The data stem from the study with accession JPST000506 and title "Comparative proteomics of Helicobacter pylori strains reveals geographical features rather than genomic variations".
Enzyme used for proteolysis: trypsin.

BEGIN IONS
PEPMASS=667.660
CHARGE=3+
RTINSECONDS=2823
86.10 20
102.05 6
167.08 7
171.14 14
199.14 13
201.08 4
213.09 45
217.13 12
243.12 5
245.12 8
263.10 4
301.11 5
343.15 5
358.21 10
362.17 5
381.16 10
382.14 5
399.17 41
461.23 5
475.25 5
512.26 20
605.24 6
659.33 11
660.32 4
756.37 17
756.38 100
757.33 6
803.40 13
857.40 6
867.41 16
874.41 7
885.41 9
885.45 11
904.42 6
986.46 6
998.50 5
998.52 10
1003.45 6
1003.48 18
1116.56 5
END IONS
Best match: VVFDLNDAEIEPFLWH[Carbamidomethyl] 40%
Ions assigned: 86.10: imm L/I | 399.17: y2 | 512.26: y3 | 659.33: y4 | 756.38: y5 | 803.40: b7 | 857.40: b8-NH3 | 867.41: y6-H2O | 986.46: b9-NH3 | 998.50: y7 | 1003.48: b9 | 1116.56: b10